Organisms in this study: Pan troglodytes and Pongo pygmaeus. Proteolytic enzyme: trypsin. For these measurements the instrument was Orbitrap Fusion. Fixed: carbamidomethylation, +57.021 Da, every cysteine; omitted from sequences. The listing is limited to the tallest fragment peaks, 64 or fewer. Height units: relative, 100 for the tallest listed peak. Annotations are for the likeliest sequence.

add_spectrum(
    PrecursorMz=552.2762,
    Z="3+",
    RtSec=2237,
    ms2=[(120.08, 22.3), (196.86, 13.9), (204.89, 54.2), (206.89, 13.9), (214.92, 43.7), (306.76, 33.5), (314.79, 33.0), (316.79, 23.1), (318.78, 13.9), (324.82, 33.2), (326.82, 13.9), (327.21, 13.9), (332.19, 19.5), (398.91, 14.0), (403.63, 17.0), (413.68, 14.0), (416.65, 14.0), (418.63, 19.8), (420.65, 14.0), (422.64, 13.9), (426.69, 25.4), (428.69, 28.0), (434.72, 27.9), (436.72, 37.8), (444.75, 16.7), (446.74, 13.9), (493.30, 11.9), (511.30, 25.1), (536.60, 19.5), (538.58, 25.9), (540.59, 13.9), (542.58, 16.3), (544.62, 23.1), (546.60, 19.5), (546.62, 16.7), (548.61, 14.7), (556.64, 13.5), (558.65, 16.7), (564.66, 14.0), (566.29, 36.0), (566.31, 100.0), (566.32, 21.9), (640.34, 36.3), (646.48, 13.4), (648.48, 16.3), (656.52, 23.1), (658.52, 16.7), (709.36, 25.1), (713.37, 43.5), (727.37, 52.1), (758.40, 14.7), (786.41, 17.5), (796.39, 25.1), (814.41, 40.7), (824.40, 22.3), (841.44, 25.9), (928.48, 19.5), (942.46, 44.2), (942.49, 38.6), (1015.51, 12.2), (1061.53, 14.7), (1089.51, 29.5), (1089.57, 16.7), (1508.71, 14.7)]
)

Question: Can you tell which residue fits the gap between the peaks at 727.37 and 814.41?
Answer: The distance between the peaks is 87.04, which fits the residue mass of serine (S), 87.03.

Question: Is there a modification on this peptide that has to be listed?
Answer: No, there is none to report.

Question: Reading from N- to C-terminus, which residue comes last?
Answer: Residue: lysine (K).

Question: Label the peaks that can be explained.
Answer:
120.08	immonium F
327.21	b_3
332.19	y_3
511.30	b_5
546.60	p-NH3³⁺
566.31	y_5
640.34	b_6
709.36	b_7-H2O
713.37	y_6
727.37	b_7
786.41	a_8
796.39	b_8-H2O
814.41	b_8
824.40	y_7-NH3
841.44	y_7
928.48	y_8
942.46	b_9
1015.51	y_9
1508.71	b_14

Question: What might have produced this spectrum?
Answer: GRLPSESSQFPHGQK
Probability correct: 98%
Close rivals: -

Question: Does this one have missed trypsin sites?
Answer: 1 (after R2).

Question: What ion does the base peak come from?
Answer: What appears at m/z 566.31 is y_5, namely the last 5 residues (PHGQK), charge 1+.